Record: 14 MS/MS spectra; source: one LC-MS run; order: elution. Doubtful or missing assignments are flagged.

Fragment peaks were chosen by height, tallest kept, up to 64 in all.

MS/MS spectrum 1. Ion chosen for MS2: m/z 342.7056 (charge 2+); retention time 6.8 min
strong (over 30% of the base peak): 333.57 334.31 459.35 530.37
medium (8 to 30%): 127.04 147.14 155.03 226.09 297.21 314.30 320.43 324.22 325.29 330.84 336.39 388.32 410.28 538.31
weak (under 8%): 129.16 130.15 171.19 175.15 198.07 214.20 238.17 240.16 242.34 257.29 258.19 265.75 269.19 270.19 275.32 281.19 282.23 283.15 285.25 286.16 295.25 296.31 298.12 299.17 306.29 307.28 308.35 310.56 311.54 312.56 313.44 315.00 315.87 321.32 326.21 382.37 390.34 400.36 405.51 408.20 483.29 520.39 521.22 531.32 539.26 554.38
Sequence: GPAAIQK, probability 0.95
PTMs: none | Matched intensity: 63% | Species: Homo sapiens
Peak assignments:
a2	127.04
y1-H2O	129.16
y1	147.14
b2	155.03
a3	198.07
b3	226.09
y2-NH3	258.19
y2	275.32
b4	297.21
y6^2+	314.30
precursor-H2O^2+	333.57
y3	388.32
b5	410.28
y4	459.35
b6-H2O	520.39
y5	530.37
y5 isotope	531.32
b6	538.31
b6 isotope	539.26

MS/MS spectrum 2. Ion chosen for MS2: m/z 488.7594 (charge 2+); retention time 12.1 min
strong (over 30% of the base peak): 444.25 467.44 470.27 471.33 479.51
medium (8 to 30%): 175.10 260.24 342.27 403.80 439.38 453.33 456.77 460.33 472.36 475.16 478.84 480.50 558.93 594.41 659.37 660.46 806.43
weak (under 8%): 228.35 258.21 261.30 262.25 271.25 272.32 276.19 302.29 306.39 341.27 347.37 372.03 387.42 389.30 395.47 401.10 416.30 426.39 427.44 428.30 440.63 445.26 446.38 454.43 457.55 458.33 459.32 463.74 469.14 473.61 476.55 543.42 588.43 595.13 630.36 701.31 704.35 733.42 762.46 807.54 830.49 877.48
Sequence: VAM(ox)AQLAEK, probability 0.99
PTMs: oxidation on M3 | Matched intensity: 34%
Peak assignments:
y2-H2O	258.21
y2	276.19
y3	347.37
b4	389.30
y7^2+	403.80
y8^2+	439.38
y4	460.33
precursor-H2O^2+	479.51
y5	588.43
b6	630.36
y6	659.37
y6 isotope	660.46
b7	701.31
y7	806.43
y7 isotope	807.54
b8	830.49
y8	877.48

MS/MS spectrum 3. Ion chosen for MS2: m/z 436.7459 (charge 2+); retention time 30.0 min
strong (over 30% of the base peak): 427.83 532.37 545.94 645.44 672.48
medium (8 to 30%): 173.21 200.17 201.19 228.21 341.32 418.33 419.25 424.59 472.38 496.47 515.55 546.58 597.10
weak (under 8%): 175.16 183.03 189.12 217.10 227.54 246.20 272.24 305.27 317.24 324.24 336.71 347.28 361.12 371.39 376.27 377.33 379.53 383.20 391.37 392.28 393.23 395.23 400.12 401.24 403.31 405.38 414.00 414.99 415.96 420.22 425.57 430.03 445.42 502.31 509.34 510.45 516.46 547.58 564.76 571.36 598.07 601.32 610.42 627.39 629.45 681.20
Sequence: SLAVTPER, probability 0.85; alternatively other, probability 0.15
PTMs: none | Matched intensity: 28%
Peak assignments:
a2	173.21
y1	175.16
b2	201.19
b3	272.24
b4	371.39
y3	401.24
precursor-H2O^2+	427.83
b5	472.38
y4	502.31
y5	601.32
y6	672.48

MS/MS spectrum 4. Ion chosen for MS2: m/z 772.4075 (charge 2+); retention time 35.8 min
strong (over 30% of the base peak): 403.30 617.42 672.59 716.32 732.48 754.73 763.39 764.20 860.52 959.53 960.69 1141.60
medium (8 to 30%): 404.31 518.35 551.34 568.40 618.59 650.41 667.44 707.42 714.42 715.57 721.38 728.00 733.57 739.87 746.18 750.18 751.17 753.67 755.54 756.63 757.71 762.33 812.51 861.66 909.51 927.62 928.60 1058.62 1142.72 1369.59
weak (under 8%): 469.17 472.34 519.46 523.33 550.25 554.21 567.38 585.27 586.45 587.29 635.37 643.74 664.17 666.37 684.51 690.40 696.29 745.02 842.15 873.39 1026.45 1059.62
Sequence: LSGNNVVKDVDVER, probability 0.99
PTMs: none | Matched intensity: 65% | Species: Magallana gigas
Peak assignments:
y3	403.30
y3 isotope	404.31
b5-NH3	469.17
y4	518.35
y4 isotope	519.46
b6-H2O	567.38
b6-NH3	568.40
b6	585.27
y5	617.42
y5 isotope	618.59
b7-H2O	666.37
b7-NH3	667.44
y12^2+	672.59
b7	684.51
y6-H2O	714.42
y13^2+	716.32
y6	732.48
y6 isotope	733.57
precursor-H2O^2+	763.39
b8	812.51
y7	860.52
y7 isotope	861.66
b9-H2O	909.51
b9	927.62
b9 isotope	928.60
y8	959.53
y8 isotope	960.69
y9	1058.62
y9 isotope	1059.62
b11	1141.60
b11 isotope	1142.72

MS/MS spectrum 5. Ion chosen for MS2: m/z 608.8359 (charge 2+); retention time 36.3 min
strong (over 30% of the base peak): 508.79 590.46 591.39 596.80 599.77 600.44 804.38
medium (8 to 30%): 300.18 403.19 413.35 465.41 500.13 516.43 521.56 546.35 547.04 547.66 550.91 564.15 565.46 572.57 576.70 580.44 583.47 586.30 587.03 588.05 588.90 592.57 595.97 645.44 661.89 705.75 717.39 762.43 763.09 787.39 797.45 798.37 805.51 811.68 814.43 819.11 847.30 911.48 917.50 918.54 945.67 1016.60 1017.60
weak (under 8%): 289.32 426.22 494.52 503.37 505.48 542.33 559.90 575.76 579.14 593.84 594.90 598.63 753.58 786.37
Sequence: SIVLSNSINNR, probability 0.99
PTMs: none | Matched intensity: 35%
Peak assignments:
y2	289.32
b3	300.18
y3	403.19
b4	413.35
y9^2+	508.79
y10^2+	565.46
y5-NH3 or a6	586.30
precursor-H2O^2+	599.77
y6	717.39
y7-H2O	786.37
y7-NH3	787.39
b8-NH3	797.45
b8-NH3 isotope	798.37
y7	804.38
y7 isotope	805.51
b8	814.43
b9-NH3	911.48
y8	917.50
y8 isotope	918.54
y9	1016.60
y9 isotope	1017.60

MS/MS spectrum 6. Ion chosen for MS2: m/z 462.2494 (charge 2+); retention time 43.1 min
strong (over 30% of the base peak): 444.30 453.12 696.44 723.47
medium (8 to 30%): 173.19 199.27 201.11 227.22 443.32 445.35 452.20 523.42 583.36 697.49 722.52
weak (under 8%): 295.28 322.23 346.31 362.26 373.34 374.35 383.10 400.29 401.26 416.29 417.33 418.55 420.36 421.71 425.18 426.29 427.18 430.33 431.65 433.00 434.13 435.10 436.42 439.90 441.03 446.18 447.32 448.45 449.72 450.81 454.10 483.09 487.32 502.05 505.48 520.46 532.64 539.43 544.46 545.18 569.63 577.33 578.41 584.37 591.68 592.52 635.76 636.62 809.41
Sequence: SISISNFR, probability 0.85; alternatively other, probability 0.15
PTMs: none | Matched intensity: 26% | Species: Magallana gigas
Peak assignments:
a2	173.19
b2	201.11
y2	322.23
b4	401.26
y3	436.42
precursor-H2O^2+	453.12
y4	523.42
y6	723.47

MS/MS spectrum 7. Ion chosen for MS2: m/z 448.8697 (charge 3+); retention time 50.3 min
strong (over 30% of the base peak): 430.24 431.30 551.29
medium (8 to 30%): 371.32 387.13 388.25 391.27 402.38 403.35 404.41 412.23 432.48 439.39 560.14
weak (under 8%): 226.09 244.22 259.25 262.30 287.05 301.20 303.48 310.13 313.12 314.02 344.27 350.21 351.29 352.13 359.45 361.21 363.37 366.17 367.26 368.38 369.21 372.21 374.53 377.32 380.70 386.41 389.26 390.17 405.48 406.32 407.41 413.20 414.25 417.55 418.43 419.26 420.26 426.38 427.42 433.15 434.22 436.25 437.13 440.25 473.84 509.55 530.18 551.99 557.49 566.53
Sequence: unknown

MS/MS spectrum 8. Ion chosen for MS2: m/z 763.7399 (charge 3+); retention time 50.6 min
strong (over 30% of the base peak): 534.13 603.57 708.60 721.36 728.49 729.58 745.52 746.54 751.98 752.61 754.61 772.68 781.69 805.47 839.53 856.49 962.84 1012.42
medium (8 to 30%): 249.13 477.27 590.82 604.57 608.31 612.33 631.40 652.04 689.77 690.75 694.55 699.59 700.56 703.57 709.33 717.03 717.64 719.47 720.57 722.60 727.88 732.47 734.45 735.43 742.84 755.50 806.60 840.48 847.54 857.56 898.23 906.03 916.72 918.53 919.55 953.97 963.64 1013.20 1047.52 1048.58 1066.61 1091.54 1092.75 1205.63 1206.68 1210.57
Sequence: EHVETRPLFNPIQPGIEQGK, probability 0.99
PTMs: none | Matched intensity: 52%
Peak assignments:
b2-H2O	249.13
b4-H2O	477.27
y10^2+	534.13
y11^2+	590.82
b10-H2O^2+	603.57
b10^2+	612.33
y6	631.40
b11-H2O^2+	652.04
b12-H2O^2+	708.60
b12^2+	717.64
y13^2+	721.36
y7	728.49
y7 isotope	729.58
b6-H2O	734.45
b6	752.61
b13-H2O^2+	772.68
b13^2+	781.69
y15^2+	847.54
y8	856.49
y8 isotope	857.56
y16^2+	898.23
b16-H2O^2+	906.03
y17^2+	962.84
y18^2+	1012.42
y10	1066.61
b9-H2O	1091.54

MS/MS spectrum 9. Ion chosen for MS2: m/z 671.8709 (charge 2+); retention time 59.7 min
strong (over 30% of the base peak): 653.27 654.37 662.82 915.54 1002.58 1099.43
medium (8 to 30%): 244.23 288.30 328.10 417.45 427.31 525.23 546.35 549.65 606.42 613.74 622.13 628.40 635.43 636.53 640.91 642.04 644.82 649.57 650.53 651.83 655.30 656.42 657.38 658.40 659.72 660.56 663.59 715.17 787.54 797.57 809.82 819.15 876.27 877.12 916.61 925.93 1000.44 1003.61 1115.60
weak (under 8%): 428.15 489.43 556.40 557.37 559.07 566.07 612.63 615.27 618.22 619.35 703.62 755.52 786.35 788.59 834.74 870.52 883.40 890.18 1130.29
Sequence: LNLSQLQEEIR, probability 0.98
PTMs: none | Matched intensity: 32%
Peak assignments:
y2	288.30
y4	546.35
b5	556.40
y5-H2O	656.42
precursor-H2O^2+	662.82
y6	787.54
y6 isotope	788.59
b7	797.57
y7	915.54
y7 isotope	916.61
y8	1002.58
y8 isotope	1003.61
y9	1115.60

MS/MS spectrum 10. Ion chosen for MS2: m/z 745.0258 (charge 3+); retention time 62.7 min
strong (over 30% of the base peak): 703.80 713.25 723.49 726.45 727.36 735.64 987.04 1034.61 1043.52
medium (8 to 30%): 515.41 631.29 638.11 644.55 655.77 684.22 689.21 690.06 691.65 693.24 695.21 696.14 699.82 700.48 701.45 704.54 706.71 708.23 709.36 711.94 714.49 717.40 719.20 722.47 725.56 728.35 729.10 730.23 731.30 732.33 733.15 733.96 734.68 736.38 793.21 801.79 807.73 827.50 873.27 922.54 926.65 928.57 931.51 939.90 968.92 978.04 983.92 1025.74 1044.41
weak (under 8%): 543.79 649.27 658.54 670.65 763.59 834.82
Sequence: ASPSTASSAGNIM(ox)NTPVLQELE, probability 0.90
PTMs: oxidation on M13 | Matched intensity: 28%
Peak assignments:
y5	631.29
b8	689.21
b15^2+	703.80
y6	730.23
y6 isotope	731.30
b17^2+	801.79
y7	827.50
b19^2+	922.54
y8	928.57
b11	931.51
b20^2+	987.04
b21-H2O^2+	1034.61
b21^2+	1043.52

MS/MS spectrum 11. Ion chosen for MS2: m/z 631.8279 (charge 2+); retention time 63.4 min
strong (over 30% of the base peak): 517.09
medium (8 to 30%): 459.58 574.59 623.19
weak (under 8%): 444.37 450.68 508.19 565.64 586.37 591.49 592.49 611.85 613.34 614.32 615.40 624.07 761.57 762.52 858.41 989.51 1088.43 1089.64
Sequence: DDDRGLFGLVR, probability 0.99
PTMs: none | Matched intensity: 88% | Species: Magallana gigas
Peak assignments:
y4	444.37
y8^2+	459.58
y9^2+	517.09
y10^2+	574.59
precursor-H2O^2+	623.19
y7	761.57
y7 isotope	762.52
b8-H2O	858.41
b9	989.51
b10	1088.43

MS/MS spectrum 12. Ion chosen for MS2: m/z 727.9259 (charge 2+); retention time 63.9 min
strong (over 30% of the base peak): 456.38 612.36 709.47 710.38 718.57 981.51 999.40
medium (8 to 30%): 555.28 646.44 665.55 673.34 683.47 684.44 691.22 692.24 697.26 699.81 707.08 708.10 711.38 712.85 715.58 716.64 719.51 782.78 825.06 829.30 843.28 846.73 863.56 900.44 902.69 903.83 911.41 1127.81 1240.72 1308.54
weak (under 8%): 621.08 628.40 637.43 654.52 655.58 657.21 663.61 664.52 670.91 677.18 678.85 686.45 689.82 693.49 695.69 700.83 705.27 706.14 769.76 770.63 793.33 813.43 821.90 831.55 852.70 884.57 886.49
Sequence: TILDTEAVGVPLVK, probability 0.99
PTMs: none | Matched intensity: 42%
Peak assignments:
y4 or y9^2+	456.38
y5	555.28
y6	612.36
b6	673.34
precursor-H2O^2+	718.57
b8	843.28
b9	900.44
y9	911.41
b10-H2O	981.51
b10	999.40
y12	1240.72
b13	1308.54

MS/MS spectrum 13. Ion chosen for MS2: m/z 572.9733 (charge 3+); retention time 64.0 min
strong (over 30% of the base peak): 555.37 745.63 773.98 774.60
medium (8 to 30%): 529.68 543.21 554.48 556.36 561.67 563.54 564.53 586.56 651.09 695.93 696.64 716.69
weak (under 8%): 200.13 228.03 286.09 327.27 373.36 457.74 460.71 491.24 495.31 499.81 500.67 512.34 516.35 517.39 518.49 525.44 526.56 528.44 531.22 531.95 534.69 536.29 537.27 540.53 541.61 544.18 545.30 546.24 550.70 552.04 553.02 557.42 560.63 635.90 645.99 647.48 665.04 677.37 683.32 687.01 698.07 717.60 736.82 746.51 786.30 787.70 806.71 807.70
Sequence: unknown

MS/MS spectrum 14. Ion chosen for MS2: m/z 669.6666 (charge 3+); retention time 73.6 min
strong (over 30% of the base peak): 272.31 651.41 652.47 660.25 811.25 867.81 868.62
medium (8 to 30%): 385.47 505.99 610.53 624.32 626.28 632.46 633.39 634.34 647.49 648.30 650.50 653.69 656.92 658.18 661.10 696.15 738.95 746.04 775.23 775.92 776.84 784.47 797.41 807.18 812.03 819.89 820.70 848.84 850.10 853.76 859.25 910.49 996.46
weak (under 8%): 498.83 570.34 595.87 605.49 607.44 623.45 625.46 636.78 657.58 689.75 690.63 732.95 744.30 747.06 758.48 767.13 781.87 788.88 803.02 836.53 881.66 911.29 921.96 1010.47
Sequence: no confident match

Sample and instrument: The sample derives from Magallana gigas. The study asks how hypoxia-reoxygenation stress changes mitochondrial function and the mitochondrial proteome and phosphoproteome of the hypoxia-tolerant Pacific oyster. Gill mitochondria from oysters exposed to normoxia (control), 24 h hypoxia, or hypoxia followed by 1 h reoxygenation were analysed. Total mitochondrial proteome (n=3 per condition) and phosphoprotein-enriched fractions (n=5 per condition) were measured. Sample conditions: material: gill mitochondria. Cleaved with trypsin. Fragmentation used: CID. Fragment m/z values are accurate only to about 0.5.